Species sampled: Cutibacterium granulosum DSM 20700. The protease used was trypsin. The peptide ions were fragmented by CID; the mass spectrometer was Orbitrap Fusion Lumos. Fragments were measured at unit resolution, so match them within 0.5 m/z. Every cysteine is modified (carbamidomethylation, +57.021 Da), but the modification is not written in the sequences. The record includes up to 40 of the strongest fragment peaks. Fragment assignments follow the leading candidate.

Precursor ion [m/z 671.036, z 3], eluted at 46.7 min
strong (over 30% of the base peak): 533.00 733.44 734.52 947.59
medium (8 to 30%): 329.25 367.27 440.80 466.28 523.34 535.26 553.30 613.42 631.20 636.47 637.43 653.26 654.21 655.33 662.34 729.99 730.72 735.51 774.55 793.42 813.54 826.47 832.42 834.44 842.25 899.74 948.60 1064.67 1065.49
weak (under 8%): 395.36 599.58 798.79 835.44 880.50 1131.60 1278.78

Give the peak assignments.
ion	m/z
y3 or b3	329.25
y7²⁺	367.27
y8²⁺	440.80
y4	466.28
y10²⁺	533.00
b5-H2O	535.26
b5	553.30
b18³⁺	613.42
y6	636.47
y14²⁺	729.99
y7	733.44
y7+i	734.52
y15²⁺	798.79
b8	834.44
b8+i	835.44
y16²⁺ or b16²⁺	842.25
y8	880.50
b9	947.59
b9+i	948.60
y10	1064.67
y10+i	1065.49
b11	1131.60
b12	1278.78

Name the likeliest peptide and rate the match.
TINSHPALLPSFPGIHGPR, probability 99%

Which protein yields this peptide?
Phosphoribosylglycinamide formyltransferase (purN, U1EX13), residues 104 to 122.

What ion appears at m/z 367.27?
The peak at m/z 367.27 is assigned to y7²⁺, which represents the last 7 residues (PGIHGPR), charge 2+.

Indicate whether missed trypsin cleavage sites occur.
Count: 0.

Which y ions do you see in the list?
y4, y6, y7, y8, y10, y14 and y15.